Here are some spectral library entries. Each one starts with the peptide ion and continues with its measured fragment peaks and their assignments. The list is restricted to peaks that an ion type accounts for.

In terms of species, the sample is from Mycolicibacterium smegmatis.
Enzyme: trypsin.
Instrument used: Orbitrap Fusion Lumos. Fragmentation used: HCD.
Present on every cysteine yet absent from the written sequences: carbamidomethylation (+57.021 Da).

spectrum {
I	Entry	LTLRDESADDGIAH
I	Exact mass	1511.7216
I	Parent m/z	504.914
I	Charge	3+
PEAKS
156.08 <100> = y1
187.14 <39> = a2
209.10 <16> = y2-H2O
215.14 <25> = b2
227.11 <74> = y2
340.20 <6> = y3
397.22 <37> = y4
399.21 <9> = b7-H2O^2
486.26 <7> = TLRD internal
512.24 <40> = y5
514.26 <7> = LRDE internal
627.27 <46> = y6
640.79 <12> = y12-H2O^2
649.80 <67> = y12^2
691.32 <16> = y13-H2O^2
700.32 <68> = y13^2
728.39 <21> = b6
797.41 <18> = b7-H2O
815.42 <30> = b7
886.46 <12> = b8
1001.49 <5> = b9
1155.51 <4> = b11-H2O
1173.53 <13> = b11
}
Posterior probability: 0.99